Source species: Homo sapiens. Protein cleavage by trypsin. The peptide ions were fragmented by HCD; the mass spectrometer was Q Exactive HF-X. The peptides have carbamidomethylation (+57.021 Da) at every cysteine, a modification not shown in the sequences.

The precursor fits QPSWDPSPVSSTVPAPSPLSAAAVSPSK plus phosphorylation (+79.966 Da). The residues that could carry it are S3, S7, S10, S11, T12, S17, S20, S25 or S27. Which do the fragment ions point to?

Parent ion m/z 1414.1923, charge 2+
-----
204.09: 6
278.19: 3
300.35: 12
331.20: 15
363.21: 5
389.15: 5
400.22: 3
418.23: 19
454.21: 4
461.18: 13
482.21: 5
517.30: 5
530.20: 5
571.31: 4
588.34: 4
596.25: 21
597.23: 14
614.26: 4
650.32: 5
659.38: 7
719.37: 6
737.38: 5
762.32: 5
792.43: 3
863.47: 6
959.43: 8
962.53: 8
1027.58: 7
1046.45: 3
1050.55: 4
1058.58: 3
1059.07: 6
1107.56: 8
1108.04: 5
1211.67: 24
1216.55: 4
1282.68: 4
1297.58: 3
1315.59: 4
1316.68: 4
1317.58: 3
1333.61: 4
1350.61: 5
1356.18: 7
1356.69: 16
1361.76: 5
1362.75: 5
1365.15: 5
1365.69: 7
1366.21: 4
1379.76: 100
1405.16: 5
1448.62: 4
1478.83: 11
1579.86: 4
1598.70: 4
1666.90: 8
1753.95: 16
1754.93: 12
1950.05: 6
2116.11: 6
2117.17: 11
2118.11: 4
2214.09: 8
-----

It sits on S7: QPSWDPS(+79.97)PVSSTVPAPSPLSAAAVSPSK. The ion evidence from y19 at 1753.95 and y21 at 1950.05 matches a modified S7 and not a modification on S10. The signal assigned to b5 at 614.26, y23^2 at 1107.56 and y23 at 2214.09 is compatible with S7 and not with S3. A fit to y18 at 1666.90, y19 at 1753.95 and y21 at 1950.05 is obtained with S7 and not with S11.

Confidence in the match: 90%
Peak identities: 331.20 y3, 389.15 int(SWD), 400.22 y4-18, 418.23 y4, 461.18 int(PS(+79.97)PV), 482.21 b4-17, 517.30 y5, 571.31 y6-17, 588.34 y6, 596.25 b5-18, 597.23 b5-17, 614.26 b5, 659.38 y7, 1027.58 y11, 1058.58 y23-98^2, 1107.56 y23^2, 1211.67 y13, 1282.68 y14, 1361.76 y15-18, 1362.75 y15-17, 1379.76 y15, 1405.16 prec-18^2, 1448.62 b13, 1478.83 y16, 1579.86 y17, 1598.70 b15-18, 1666.90 y18, 1753.95 y19, 1950.05 y21, 2116.11 y23-98, 2214.09 y23